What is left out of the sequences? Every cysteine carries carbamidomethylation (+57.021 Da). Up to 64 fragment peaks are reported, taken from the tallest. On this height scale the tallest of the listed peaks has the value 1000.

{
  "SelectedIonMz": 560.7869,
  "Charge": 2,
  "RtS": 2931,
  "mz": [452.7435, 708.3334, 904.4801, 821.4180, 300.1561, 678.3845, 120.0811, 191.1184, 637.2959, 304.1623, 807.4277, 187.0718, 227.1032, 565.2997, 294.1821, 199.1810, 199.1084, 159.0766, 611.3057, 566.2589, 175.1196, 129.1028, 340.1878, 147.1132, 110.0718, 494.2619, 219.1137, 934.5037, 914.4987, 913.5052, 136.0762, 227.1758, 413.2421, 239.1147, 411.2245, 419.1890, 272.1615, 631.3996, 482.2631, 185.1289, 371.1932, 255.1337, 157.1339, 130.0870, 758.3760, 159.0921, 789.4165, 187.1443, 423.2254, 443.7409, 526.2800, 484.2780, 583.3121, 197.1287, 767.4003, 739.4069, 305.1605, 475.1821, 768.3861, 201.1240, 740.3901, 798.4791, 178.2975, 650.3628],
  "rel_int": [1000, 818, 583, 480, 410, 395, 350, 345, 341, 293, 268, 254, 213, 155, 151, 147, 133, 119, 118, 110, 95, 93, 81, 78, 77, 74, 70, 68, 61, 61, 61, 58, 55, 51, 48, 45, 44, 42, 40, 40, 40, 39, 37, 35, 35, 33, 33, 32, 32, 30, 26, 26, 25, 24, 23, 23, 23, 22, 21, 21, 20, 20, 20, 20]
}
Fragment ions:
708.3334	y6
821.4180	y7
300.1561	b3
120.0811	Imm-F
304.1623	y2
187.0718	b2
159.0766	a2
175.1196	y1
934.5037	y8
413.2421	b4
272.1615	a3
371.1932	internal-LDAA
Leading candidate: (+27.99)-SALLDAAFER
Chance of being right: 65%
Alternatives: (+27.99)-SALLADAFER 20%
These differ by one swap of neighbours.

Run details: Protease used: trypsin. Spectra from Orbitrap Fusion Lumos, fragmentation method HCD.